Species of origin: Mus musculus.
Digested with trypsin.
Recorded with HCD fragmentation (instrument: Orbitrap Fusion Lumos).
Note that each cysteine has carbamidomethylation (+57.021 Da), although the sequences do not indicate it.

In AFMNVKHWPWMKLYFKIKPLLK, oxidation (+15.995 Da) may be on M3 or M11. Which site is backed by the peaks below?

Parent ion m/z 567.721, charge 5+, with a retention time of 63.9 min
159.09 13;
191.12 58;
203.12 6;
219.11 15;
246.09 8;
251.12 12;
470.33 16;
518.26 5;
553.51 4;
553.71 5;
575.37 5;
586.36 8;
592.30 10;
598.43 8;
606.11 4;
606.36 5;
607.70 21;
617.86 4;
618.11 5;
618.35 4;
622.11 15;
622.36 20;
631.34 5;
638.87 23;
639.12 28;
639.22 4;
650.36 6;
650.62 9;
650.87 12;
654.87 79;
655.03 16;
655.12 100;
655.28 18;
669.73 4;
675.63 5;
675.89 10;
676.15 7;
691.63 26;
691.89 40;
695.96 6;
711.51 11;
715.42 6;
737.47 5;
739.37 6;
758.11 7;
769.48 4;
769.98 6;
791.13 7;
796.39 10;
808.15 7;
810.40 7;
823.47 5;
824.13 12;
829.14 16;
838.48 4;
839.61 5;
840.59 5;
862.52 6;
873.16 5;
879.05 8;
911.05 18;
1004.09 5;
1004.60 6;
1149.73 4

It is on M11, making the peptide AFMNVKHWPWM(ox)KLYFKIKPLLK. Compatible with y14+++ at 607.70, y19+++ at 829.14 and y14++ at 911.05: M11. Not compatible: M3.

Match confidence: 99%
Ions assigned: y4 (470.33), y5 +K (598.43), y6 +I (711.51), y7 +K (839.61), y9 +YF (1149.73), y9++ (575.37), y11++ +KL (695.96), y12++ +M(ox) (769.48), y13++ +W (862.52), y14++ +P (911.05), y14+++ (607.70), y15++ +W (1004.09), y15+++ (669.73), y16+++ +H (715.42), y17+++ +K (758.11), y18+++ +V (791.13), y19+++ +N (829.14), y21^5 +FM (553.51), b2 +AF (219.11), y14-CH4SO++ (879.05), b7-H2O (810.40), a2 (191.12), imm W (159.09), y21^5 isotope (553.71), y12++ isotope (769.98)